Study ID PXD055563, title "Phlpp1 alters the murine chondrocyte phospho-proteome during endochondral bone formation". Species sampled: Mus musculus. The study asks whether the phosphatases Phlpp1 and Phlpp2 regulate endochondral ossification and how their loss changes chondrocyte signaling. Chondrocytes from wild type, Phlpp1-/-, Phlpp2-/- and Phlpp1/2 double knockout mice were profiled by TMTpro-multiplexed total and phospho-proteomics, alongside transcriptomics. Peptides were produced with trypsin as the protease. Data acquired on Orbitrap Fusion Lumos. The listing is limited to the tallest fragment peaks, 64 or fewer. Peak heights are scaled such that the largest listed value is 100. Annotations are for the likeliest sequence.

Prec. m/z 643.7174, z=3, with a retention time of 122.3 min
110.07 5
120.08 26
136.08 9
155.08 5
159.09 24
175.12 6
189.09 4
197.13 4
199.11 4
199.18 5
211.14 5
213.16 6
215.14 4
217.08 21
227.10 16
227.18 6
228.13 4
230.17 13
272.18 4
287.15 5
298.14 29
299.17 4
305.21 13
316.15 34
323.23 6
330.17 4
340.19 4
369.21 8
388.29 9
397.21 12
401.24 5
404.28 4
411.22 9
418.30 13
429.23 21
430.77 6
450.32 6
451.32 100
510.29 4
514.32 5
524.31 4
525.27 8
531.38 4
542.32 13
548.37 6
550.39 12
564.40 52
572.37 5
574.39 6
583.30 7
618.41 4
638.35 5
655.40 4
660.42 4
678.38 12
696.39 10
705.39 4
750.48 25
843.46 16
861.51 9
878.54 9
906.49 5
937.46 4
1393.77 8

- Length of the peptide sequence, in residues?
  Residues: 14.

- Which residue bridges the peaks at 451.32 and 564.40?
  The observed gap, 113.08, agrees with the residue mass of leucine or isoleucine (L/I), 113.08.

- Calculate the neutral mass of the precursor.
  From (m/z − 1.00728) × 3 we get 1928.130 Da.

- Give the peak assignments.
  {"451.32": "y1", "564.40": "y2", "750.48": "y3", "878.54": "y4", "217.08": "b2", "316.15": "b3", "429.23": "b4", "542.32": "b5", "655.40": "b6", "861.51": "y4-NH3", "298.14": "b3-H2O", "411.22": "b4-H2O", "524.31": "b5-H2O", "189.09": "a2", "401.24": "a4", "514.32": "a5", "199.11": "internal PE-CO", "199.18": "internal LI-CO", "211.14": "internal LP", "213.16": "internal VL", "227.10": "internal PE", "227.18": "internal LI", "228.13": "internal VQ", "299.17": "internal AVQ", "340.19": "internal LPE", "397.21": "internal PEAV", "525.27": "internal PEAVQ", "159.09": "imm W", "305.21": "whole tag"}

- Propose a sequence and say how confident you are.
  #1 TDVLILPEAVQWIK(tmtpro) (confident)

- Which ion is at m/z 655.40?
  m/z: 655.40 | Ion: b6 | Description: the first 6 residues (TDVLIL), charge 1+

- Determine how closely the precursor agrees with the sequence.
  The m/z calculates to 643.7175, so the error is -0.2 ppm.

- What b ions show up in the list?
  b2, b3, b4, b5 and b6.

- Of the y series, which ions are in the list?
  y1, y2, y3 and y4.